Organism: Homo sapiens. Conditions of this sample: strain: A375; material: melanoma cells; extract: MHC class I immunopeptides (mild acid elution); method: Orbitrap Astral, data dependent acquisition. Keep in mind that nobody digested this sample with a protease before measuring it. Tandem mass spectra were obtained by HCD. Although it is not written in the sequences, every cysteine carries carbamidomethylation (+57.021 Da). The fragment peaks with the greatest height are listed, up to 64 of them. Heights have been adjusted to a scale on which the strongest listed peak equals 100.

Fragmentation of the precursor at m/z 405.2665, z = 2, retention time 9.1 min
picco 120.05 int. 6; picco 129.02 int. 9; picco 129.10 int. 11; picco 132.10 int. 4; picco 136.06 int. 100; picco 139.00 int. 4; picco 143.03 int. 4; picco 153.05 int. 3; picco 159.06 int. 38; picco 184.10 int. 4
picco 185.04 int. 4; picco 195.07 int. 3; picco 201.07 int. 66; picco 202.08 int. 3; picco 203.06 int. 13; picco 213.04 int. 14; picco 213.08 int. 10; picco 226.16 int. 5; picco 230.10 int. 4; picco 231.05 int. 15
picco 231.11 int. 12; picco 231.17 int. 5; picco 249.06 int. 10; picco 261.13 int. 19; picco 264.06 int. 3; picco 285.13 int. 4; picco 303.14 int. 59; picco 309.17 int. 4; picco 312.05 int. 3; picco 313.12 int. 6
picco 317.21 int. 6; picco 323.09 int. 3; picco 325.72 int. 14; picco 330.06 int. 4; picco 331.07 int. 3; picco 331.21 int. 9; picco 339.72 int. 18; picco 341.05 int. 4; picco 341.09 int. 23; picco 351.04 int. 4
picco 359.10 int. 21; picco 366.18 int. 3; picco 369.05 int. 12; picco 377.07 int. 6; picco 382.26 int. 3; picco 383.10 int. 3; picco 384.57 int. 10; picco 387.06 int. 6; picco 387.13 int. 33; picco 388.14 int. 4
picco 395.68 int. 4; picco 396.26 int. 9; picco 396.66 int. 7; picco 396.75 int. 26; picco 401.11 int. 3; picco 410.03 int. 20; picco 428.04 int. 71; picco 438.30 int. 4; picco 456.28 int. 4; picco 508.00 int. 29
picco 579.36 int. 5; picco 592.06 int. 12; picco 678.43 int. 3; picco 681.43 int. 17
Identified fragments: {"y1": 132.10, "y2": 231.17, "y5": 456.28, "y7": 681.43, "b2": 226.16, "b6": 579.36, "b7": 678.43, "b7++": 339.72, "b7-NH3++": 331.21, "p-H2O++": 396.26, "p-NH3++": 396.75}
Best match: KPKPAGVL
Reliability: 85%
Not ruled out: n/a
Formula: C38H68N10O9 | Calculated monoisotopic mass: 808.5171 Da | Precursor error: +1.7 ppm | Bonds covered: 5 of 7 | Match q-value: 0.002 | Organism: Homo sapiens | Observed mass: 808.518 Da